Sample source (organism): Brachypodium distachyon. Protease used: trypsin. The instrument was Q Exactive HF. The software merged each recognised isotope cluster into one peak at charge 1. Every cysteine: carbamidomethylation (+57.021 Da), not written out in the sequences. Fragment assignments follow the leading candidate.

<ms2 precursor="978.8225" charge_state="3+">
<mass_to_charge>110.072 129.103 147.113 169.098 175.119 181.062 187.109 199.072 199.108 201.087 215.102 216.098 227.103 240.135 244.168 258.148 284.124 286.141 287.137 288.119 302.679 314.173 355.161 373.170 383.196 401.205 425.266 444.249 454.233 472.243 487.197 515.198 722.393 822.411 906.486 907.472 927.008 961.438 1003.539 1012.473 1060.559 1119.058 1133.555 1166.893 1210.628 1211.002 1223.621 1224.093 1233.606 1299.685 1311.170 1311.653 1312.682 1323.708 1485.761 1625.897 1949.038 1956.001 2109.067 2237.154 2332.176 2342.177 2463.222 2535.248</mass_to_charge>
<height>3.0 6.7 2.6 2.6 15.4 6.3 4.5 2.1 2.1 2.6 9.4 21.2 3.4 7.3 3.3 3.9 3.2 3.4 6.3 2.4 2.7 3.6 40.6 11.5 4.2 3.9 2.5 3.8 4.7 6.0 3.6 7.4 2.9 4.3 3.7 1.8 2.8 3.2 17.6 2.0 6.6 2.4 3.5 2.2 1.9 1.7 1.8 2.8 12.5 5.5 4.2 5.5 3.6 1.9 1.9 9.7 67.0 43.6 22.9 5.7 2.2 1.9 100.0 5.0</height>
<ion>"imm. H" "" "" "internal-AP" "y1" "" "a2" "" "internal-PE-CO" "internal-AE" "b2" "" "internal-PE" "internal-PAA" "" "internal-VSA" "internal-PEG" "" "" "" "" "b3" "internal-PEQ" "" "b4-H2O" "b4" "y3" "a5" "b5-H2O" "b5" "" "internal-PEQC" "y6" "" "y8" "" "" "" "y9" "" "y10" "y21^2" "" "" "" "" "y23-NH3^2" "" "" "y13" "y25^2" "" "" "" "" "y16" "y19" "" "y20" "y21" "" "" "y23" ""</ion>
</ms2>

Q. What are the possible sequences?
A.
#1 VDVSAPEQCPPEGRLPAAGPPSPAEHLR (99%)